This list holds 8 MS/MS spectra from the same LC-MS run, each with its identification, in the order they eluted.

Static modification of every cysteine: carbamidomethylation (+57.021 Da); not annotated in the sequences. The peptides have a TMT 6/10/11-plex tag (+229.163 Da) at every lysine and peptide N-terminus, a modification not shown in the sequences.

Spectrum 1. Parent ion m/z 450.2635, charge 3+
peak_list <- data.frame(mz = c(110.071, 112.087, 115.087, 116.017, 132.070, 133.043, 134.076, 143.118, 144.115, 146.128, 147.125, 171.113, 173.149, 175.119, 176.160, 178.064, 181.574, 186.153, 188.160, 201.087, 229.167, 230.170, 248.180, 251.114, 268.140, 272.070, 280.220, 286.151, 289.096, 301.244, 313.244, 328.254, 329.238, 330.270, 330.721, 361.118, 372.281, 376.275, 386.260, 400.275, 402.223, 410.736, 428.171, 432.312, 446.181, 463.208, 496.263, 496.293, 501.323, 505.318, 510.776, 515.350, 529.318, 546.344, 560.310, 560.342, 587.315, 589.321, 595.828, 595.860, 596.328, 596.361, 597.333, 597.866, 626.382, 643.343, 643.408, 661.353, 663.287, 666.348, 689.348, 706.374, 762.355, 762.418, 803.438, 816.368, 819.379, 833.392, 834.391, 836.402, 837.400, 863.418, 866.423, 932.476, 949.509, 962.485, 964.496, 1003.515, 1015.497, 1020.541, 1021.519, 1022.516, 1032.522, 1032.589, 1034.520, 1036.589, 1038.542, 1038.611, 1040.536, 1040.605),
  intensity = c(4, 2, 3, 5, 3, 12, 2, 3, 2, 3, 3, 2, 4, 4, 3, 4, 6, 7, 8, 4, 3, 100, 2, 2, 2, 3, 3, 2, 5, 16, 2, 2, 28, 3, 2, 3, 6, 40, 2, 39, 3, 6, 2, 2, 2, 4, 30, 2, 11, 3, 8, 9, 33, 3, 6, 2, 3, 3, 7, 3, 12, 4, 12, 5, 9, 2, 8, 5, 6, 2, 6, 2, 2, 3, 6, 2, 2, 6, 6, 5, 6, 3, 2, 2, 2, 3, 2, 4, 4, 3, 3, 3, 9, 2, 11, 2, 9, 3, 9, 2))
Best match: VAECQRK (highly likely)
Ions assigned:
| m/z | ion |
|---|---|
| 112.087 | imm(R-NH3) |
| 133.043 | imm(C(cam)) |
| 230.170 | intact tag |
| 301.244 | a1 |
| 329.238 | b1 |
| 330.721 | y3^2 |
| 361.118 | int(AEC) |
| 372.281 | a2 |
| 376.275 | y1 |
| 400.275 | b2 |
| 402.223 | y4-NH3^2 |
| 410.736 | y4^2 |
| 501.323 | a3 |
| 510.776 | y6^2 |
| 515.350 | y2-NH3 |
| 529.318 | b3 |
| 643.408 | y3-NH3 |
| 661.353 | a4 |
| 689.348 | b4 |
| 803.438 | y4-NH3 |
| 932.476 | y5-NH3 |
| 949.509 | y5 |
| 1003.515 | y6-NH3 |
| 1020.541 | y6 |

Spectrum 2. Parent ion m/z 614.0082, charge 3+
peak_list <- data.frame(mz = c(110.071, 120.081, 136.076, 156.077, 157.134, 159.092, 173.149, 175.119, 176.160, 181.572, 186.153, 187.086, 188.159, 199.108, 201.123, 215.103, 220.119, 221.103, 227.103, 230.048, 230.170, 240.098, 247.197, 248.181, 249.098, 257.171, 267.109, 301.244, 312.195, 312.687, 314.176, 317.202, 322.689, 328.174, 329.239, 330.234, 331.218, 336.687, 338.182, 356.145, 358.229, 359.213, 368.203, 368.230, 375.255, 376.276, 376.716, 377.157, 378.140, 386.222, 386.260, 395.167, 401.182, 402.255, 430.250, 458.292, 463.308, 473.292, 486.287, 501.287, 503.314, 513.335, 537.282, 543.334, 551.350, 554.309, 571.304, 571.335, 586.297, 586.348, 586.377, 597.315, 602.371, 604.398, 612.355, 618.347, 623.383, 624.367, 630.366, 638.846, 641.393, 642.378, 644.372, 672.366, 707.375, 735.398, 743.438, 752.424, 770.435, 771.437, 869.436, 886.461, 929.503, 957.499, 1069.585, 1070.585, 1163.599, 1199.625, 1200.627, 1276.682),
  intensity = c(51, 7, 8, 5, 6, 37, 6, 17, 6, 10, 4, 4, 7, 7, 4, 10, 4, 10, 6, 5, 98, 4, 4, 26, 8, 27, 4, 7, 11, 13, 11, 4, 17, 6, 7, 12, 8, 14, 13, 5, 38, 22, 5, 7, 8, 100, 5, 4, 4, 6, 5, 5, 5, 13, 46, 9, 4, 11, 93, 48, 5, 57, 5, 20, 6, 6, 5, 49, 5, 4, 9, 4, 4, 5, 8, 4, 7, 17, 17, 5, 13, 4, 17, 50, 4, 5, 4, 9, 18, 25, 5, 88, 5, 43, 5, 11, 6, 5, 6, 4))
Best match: QQWVDAIEQHK (almost certain)
Ions assigned:
| m/z | ion |
|---|---|
| 110.071 | imm(H) |
| 159.092 | imm(W) |
| 215.103 | int(VD) |
| 230.170 | intact tag |
| 257.171 | y2^2 |
| 312.687 | y3-NH3^2 |
| 330.234 | a1 |
| 358.229 | b1 |
| 376.276 | y1 |
| 376.716 | y4-H2O^2 |
| 377.157 | int(EQH-H2O) |
| 395.167 | int(EQH) |
| 401.182 | int(WVD) |
| 458.292 | a2 |
| 486.287 | b2 |
| 513.335 | y2 |
| 623.383 | y3-H2O |
| 624.367 | y3-NH3 |
| 641.393 | y3 |
| 644.372 | a3 |
| 672.366 | b3 |
| 743.438 | a4 |
| 752.424 | y4-H2O |
| 770.435 | y4 |
| 771.437 | b4 |
| 869.436 | b5-NH3 |
| 886.461 | b5 |
| 929.503 | a6 |
| 957.499 | b6 |
| 1069.585 | y7 |
| 1070.585 | b7 |
| 1199.625 | b8 |
| 1200.627 | b8 13C |

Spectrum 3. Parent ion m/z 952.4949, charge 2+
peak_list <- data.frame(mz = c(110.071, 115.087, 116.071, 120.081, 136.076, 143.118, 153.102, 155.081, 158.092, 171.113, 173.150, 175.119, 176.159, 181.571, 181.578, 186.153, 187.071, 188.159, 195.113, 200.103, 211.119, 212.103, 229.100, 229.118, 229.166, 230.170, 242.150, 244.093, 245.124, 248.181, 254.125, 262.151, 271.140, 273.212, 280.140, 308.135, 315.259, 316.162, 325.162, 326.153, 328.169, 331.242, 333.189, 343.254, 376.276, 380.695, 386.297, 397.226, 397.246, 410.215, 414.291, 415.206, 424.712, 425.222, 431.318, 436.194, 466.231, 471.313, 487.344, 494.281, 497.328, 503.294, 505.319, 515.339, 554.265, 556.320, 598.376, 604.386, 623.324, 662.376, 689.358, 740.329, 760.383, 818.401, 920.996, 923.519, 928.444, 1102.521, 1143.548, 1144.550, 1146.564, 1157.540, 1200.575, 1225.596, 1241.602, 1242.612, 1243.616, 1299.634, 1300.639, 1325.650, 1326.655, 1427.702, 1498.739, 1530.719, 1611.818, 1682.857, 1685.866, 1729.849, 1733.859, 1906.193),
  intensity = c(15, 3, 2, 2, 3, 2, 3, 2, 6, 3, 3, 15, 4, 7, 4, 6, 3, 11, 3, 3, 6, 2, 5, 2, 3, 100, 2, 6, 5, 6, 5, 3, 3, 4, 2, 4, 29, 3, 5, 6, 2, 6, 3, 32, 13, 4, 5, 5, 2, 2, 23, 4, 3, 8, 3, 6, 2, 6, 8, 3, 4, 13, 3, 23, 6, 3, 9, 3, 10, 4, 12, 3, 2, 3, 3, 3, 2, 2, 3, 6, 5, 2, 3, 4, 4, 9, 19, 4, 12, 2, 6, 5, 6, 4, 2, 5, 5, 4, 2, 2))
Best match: LATM[Oxidation]PPMVEGEGLASR (almost certain)
Ions assigned:
| m/z | ion |
|---|---|
| 158.092 | y1-NH3 |
| 175.119 | y1 |
| 230.170 | intact tag |
| 242.150 | int(GLA) |
| 244.093 | int(GEG) |
| 245.124 | y2-NH3 |
| 262.151 | y2 |
| 315.259 | a1 |
| 316.162 | y3-NH3 |
| 326.153 | int(PPM) |
| 328.169 | int(PMV) |
| 333.189 | y3 |
| 343.254 | b1 |
| 386.297 | a2 |
| 414.291 | b2 |
| 425.222 | int(PPMV) |
| 487.344 | a3 |
| 497.328 | b3-H2O |
| 503.294 | y5 |
| 515.339 | b3 |
| 554.265 | int(PPMVE) |
| 598.376 | b4-CH4SO |
| 662.376 | b4 |
| 689.358 | y7 |
| 818.401 | y8 |
| 923.519 | b7-CH4SO |
| 1225.596 | y12-NH3 |
| 1242.612 | y12 |
| 1325.650 | y13-CH4SO |

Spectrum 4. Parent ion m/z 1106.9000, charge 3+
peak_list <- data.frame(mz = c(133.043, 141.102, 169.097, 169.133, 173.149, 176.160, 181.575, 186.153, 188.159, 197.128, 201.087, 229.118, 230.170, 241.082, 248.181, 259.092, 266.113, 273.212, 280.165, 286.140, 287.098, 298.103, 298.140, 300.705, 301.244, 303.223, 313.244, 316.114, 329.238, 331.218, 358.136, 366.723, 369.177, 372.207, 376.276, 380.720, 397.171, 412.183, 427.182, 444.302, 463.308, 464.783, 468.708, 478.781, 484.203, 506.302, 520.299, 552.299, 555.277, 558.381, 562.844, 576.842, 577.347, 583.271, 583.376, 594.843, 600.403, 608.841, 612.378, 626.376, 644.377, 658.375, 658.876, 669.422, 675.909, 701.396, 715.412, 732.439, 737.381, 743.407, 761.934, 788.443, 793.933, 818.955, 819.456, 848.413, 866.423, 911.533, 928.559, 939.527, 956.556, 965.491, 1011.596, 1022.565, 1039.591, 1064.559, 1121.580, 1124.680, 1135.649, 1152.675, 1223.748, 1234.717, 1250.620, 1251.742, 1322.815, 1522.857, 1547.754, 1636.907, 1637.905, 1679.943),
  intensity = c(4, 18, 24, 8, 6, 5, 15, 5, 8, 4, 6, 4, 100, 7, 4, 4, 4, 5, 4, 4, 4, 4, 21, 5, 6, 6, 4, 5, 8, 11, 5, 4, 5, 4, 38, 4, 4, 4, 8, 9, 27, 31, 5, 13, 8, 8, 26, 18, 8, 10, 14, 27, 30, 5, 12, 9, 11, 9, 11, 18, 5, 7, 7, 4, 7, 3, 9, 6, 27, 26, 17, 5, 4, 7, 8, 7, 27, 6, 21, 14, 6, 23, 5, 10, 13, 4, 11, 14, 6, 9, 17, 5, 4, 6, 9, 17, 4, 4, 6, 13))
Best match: TLRCPVM[Oxidation]LVVGDNAPAEEGVVECNSK (almost certain)
Ions assigned:
| m/z | ion |
|---|---|
| 133.043 | imm(C(cam)) |
| 230.170 | intact tag |
| 286.140 | int(EGV) |
| 287.098 | int(GDN) |
| 298.103 | int(EEG-H2O) |
| 298.140 | int(PAE) |
| 300.705 | b3^2 |
| 303.223 | a1 |
| 316.114 | int(EEG) |
| 331.218 | b1 |
| 358.136 | int(GDNA) |
| 369.177 | int(APAE) |
| 372.207 | b4-NH3^2 |
| 376.276 | y1 |
| 380.720 | b4^2 |
| 427.182 | int(PAEE) |
| 444.302 | b2 |
| 463.308 | y2 |
| 478.781 | b6^2 |
| 484.203 | int(PAEEG) |
| 552.299 | b7^2 |
| 577.347 | y3 |
| 583.271 | int(PAEEGV) |
| 583.376 | b3-NH3 |
| 600.403 | b3 |
| 608.841 | b8^2 |
| 658.375 | b9^2 |
| 658.876 | b9^2 13C |
| 737.381 | y4 |
| 743.407 | b4-NH3 |
| 793.933 | b12^2 |
| 848.413 | y5-H2O |
| 866.423 | y5 |
| 928.559 | a6 |
| 939.527 | b6-NH3 |
| 956.556 | b6 |
| 965.491 | y6 |
| 1039.591 | b7-CH4SO |
| 1064.559 | y7 |
| 1121.580 | y8 |
| 1152.675 | b8-CH4SO |
| 1250.620 | y9 |
| 1251.742 | b9-CH4SO |
| 1522.857 | b12-CH4SO |
| 1547.754 | y12 |
| 1636.907 | b13-CH4SO |
| 1637.905 | b13-CH4SO 13C |

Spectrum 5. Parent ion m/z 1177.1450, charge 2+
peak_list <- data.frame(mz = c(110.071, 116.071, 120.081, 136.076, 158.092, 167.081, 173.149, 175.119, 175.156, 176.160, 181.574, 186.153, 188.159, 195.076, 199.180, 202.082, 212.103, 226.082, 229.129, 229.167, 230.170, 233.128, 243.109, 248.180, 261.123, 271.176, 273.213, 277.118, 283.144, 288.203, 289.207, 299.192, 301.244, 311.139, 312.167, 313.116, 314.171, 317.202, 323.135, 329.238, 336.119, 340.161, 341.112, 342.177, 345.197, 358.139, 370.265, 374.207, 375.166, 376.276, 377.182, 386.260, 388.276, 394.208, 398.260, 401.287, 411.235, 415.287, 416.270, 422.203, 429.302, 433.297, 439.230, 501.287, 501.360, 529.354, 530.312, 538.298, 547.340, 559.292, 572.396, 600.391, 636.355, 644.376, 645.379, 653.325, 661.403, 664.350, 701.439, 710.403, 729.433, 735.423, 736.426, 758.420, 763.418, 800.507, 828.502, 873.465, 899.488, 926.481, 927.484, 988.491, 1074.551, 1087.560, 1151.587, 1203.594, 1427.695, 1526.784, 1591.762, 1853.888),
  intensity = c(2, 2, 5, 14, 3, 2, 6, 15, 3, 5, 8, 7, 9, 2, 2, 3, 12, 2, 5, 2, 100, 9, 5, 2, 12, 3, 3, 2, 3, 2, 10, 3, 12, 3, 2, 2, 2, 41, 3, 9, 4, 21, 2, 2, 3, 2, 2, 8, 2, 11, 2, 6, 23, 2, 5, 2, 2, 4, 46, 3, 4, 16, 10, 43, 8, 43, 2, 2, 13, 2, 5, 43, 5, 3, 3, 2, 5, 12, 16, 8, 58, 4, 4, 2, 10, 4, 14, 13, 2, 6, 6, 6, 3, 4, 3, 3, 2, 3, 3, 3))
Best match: SVLAEVPNQVVDYYNGK (almost certain)
Ions assigned:
| m/z | ion |
|---|---|
| 136.076 | imm(Y) |
| 212.103 | int(PN) |
| 230.170 | intact tag |
| 243.109 | int(NQ) |
| 289.207 | a1 |
| 314.171 | int(LAE) |
| 317.202 | b1 |
| 340.161 | int(PNQ) |
| 342.177 | int(NQV) |
| 376.276 | y1 |
| 388.276 | a2 |
| 398.260 | b2-H2O |
| 415.287 | y2-H2O |
| 416.270 | b2 |
| 433.297 | y2 |
| 439.230 | int(VPNQ) |
| 501.360 | a3 |
| 529.354 | b3 |
| 530.312 | y3-NH3 |
| 538.298 | int(PNQVV) |
| 547.340 | y3 |
| 572.396 | a4 |
| 600.391 | b4 |
| 653.325 | int(PNQVVD) |
| 701.439 | a5 |
| 710.403 | y4 |
| 729.433 | b5 |
| 800.507 | a6 |
| 828.502 | b6 |
| 873.465 | y5 |
| 988.491 | y6 |
| 1087.560 | y7 |
Further peaks fit a co-eluting peptide: VGDYVYFENSSSNPYLIR (2+, m/z 1176.59): y1 175.119, y2 288.203, b2 386.260, y3 401.287, b3 501.287, y5 661.403, b4 664.350, b5 763.418, b6 926.481

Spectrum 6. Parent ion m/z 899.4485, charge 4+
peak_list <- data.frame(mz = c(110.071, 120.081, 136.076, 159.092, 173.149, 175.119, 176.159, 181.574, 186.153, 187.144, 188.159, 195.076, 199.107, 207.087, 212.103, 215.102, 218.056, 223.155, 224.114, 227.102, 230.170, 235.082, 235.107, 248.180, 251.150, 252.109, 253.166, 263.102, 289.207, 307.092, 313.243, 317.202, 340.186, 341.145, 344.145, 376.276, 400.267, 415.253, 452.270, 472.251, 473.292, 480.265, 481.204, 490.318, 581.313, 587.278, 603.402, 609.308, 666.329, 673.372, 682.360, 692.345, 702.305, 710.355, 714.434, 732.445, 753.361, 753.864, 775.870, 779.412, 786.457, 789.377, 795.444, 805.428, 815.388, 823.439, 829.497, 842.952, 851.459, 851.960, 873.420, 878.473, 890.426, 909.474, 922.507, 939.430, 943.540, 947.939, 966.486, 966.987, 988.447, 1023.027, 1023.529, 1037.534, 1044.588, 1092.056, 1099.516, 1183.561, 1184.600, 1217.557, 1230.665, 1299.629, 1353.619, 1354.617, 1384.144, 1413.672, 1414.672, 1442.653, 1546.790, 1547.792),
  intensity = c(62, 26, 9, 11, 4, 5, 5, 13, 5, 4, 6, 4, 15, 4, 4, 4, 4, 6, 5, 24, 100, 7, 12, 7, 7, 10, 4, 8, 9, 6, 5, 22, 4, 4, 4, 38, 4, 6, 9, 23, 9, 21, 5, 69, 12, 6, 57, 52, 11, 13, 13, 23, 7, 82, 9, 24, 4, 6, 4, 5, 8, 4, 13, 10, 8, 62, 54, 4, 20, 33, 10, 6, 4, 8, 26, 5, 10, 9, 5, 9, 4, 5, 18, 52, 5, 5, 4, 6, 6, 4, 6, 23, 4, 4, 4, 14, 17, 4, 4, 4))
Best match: SYETLVDFDNHLDDIRSDWTNPEINK (almost certain)
Ions assigned:
| m/z | ion |
|---|---|
| 110.071 | imm(H) |
| 120.081 | imm(F) |
| 136.076 | imm(Y) |
| 159.092 | imm(W) |
| 199.107 | int(PE-CO) |
| 212.103 | int(NP) |
| 215.102 | int(VD) |
| 223.155 | int(HL-CO) |
| 224.114 | int(NH-CO) |
| 227.102 | int(PE) |
| 230.170 | intact tag |
| 235.107 | int(DF-CO) |
| 251.150 | int(HL) |
| 252.109 | int(NH) |
| 263.102 | int(DF) |
| 289.207 | a1 |
| 317.202 | b1 |
| 340.186 | int(PEI) |
| 341.145 | int(NPE) |
| 344.145 | int(LDD) |
| 376.276 | y1 |
| 415.253 | y5^2 |
| 452.270 | a2 |
| 472.251 | int(DIRS) |
| 473.292 | y2-NH3 |
| 480.265 | b2 |
| 481.204 | int(HLDD) |
| 490.318 | y2 |
| 581.313 | a3 |
| 603.402 | y3 |
| 609.308 | b3 |
| 682.360 | y15^3 |
| 692.345 | b4-H2O |
| 710.355 | b4 |
| 714.434 | y4-H2O |
| 732.445 | y4 |
| 775.870 | b11^2 |
| 795.444 | a5 |
| 805.428 | b5-H2O |
| 823.439 | b5 |
| 829.497 | y5 |
| 842.952 | y12-NH3^2 |
| 851.459 | y12^2 |
| 851.960 | y12^2 13C |
| 922.507 | b6 |
| 943.540 | y6 |
| 966.486 | y14^2 |
| 966.987 | y14^2 13C |
| 1023.027 | y15^2 |
| 1037.534 | b7 |
| 1044.588 | y7 |
| 1184.600 | b8 |
| 1230.665 | y8 |
| 1299.629 | b9 |
| 1413.672 | b10 |
| 1414.672 | b10 13C |

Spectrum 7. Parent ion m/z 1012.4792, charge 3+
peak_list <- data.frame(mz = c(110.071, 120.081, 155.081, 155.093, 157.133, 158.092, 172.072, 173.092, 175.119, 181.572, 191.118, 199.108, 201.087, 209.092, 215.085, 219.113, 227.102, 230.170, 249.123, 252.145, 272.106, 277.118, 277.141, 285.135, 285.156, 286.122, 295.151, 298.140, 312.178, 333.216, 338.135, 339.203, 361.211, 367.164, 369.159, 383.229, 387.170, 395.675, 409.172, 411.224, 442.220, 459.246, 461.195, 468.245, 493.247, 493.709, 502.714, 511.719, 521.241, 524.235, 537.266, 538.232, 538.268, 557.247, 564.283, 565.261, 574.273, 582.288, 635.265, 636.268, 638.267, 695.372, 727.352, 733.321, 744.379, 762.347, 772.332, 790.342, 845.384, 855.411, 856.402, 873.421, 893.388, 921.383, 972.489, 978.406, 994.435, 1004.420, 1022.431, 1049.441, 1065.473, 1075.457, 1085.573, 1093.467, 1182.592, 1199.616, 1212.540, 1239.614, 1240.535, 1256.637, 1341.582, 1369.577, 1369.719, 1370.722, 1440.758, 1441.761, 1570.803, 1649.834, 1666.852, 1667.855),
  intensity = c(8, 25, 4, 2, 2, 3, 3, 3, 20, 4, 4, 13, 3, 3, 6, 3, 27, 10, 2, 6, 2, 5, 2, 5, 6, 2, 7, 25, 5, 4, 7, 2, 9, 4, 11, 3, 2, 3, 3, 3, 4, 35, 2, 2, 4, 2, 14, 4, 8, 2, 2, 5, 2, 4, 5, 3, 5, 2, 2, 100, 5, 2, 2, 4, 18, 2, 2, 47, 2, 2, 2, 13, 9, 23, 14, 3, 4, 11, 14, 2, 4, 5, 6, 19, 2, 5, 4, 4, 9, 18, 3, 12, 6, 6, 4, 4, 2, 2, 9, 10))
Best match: MCDPGMTAFEPEALGNLVEGLDFHR (almost certain)
Ions assigned:
| m/z | ion |
|---|---|
| 110.071 | imm(H) |
| 120.081 | imm(F) |
| 155.081 | int(PG) |
| 158.092 | y1-NH3 |
| 172.072 | int(GN) |
| 173.092 | int(TA) |
| 175.119 | y1 |
| 191.118 | int(AF-CO) |
| 199.108 | int(EP-CO) |
| 201.087 | int(EA) |
| 209.092 | int(EP-H2O) |
| 219.113 | int(AF) |
| 227.102 | int(EP) |
| 230.170 | intact tag |
| 249.123 | int(FE-CO) |
| 277.118 | int(FE) |
| 285.135 | int(FH) |
| 285.156 | int(LGN) |
| 286.122 | int(PGM) |
| 295.151 | y2-NH3 |
| 298.140 | int(PEA) |
| 312.178 | y2 |
| 333.216 | a1 |
| 361.211 | b1 |
| 387.170 | int(PGMT) |
| 411.224 | int(PEAL) |
| 442.220 | y3-NH3 |
| 459.246 | y3 |
| 468.245 | int(PEALG) |
| 493.247 | a2 |
| 521.241 | b2 |
| 557.247 | y4-NH3 |
| 574.273 | y4 |
| 582.288 | int(PEALGN) |
| 636.268 | b3 |
| 727.352 | y6-NH3 |
| 733.321 | b4 |
| 744.379 | y6 |
| 762.347 | a5 |
| 772.332 | b5-H2O |
| 790.342 | b5 |
| 855.411 | y7-H2O |
| 856.402 | y7-NH3 |
| 873.421 | y7 |
| 893.388 | a6 |
| 921.383 | b6 |
| 972.489 | y8 |
| 994.435 | a7 |
| 1004.420 | b7-H2O |
| 1022.431 | b7 |
| 1065.473 | a8 |
| 1075.457 | b8-H2O |
| 1085.573 | y9 |
| 1093.467 | b8 |
| 1182.592 | y10-NH3 |
| 1199.616 | y10 |
| 1212.540 | a9 |
| 1239.614 | y11-NH3 |
| 1240.535 | b9 |
| 1256.637 | y11 |
| 1341.582 | a10 |
| 1369.577 | b10 |
| 1369.719 | y12 |
| 1370.722 | y12 13C |
| 1440.758 | y13 |
| 1441.761 | y13 13C |
| 1649.834 | y15-NH3 |
| 1666.852 | y15 |
| 1667.855 | y15 13C |

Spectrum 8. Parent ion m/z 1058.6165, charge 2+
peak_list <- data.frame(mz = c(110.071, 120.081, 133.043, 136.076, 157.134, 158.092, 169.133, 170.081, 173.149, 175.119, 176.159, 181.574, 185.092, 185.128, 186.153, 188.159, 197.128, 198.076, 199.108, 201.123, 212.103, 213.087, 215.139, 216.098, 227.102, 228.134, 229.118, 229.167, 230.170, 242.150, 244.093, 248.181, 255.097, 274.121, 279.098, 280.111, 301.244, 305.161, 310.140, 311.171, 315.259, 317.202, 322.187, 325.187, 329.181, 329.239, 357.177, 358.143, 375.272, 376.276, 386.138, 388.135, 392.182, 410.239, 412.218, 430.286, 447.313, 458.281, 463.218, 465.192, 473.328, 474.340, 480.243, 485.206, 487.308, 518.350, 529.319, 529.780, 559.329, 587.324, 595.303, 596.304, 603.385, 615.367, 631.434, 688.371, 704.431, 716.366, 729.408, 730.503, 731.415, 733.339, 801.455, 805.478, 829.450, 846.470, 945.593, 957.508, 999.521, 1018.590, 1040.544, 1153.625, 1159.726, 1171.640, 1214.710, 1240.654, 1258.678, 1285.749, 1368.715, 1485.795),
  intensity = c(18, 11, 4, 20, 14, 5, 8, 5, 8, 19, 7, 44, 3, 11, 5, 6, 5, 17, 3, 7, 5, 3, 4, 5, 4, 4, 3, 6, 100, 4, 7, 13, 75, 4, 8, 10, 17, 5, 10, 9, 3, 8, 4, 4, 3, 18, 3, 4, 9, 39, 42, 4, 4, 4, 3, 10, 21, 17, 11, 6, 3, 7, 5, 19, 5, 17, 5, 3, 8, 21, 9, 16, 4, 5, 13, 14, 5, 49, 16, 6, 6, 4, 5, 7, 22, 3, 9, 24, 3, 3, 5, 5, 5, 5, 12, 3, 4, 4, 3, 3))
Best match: VEEEIQTLSQVLAAK (almost certain)
Ions assigned:
| m/z | ion |
|---|---|
| 230.170 | intact tag |
| 301.244 | a1 |
| 311.171 | int(LSQ-H2O) |
| 329.181 | int(LSQ) |
| 329.239 | b1 |
| 376.276 | y1 |
| 388.135 | int(EEE) |
| 430.286 | a2 |
| 447.313 | y2 |
| 458.281 | b2 |
| 518.350 | y3 |
| 559.329 | a3 |
| 587.324 | b3 |
| 631.434 | y4 |
| 688.371 | a4 |
| 716.366 | b4 |
| 730.503 | y5 |
| 801.455 | a5 |
| 829.450 | b5 |
| 945.593 | y7 |
| 957.508 | b6 |
| 1040.544 | b7-H2O |
| 1153.625 | b8-H2O |
| 1159.726 | y9 |
| 1171.640 | b8 |
| 1240.654 | b9-H2O |
| 1258.678 | b9 |
| 1368.715 | b10-H2O |
| 1485.795 | b11 |

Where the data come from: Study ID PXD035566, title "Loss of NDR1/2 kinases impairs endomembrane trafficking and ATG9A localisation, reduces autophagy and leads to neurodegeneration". Organism: Mus musculus. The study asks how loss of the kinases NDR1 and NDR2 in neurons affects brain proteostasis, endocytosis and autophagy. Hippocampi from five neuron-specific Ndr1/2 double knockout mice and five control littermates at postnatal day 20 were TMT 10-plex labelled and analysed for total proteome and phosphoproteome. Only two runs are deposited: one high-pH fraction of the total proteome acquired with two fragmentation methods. The sample: strain: C57BL/6J background; material: hippocampus; time: postnatal day 20; extract: total proteome (phospho-enrichment flow-through), high-pH reversed-phase fraction; tmt mix: 5 control and 5 Ndr1/2 double knockout hippocampi; fraction: high-pH fraction 4. Peptides were produced with trypsin as the protease. Peptides were fragmented with HCD and the spectra were recorded on Orbitrap Eclipse.